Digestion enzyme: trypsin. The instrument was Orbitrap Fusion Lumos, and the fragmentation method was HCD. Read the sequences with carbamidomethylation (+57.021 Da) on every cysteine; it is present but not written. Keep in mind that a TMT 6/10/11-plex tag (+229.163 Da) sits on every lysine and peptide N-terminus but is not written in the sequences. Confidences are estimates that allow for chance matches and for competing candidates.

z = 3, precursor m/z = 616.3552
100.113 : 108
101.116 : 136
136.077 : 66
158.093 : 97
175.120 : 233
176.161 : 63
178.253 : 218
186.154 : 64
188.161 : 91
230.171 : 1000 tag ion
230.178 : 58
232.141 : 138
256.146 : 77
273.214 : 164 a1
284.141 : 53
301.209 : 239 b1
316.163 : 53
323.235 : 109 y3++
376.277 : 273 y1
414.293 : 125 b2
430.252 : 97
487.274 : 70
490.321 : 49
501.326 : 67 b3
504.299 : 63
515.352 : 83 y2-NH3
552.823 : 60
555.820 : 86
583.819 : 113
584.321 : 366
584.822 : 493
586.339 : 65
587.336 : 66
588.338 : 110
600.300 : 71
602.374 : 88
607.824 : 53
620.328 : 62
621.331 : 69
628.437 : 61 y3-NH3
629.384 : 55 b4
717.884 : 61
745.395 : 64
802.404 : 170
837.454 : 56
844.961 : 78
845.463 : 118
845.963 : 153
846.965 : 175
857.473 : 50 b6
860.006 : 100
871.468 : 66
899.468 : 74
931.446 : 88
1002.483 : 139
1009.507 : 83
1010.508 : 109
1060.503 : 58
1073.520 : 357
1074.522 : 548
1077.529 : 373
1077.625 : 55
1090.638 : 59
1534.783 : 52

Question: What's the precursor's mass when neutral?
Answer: From (m/z − 1.00728) × 3 we get 1846.044 Da.

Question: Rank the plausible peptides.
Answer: ALSQNNESEIRK
Reliability: confident, 99%

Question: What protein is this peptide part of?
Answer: RNA polymerase, sigma 54 subunit, RpoN (Dhaf_4719, B8FXW3), residues 299 to 310.

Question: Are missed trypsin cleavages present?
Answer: Yes; the enzyme missed 1, after R11.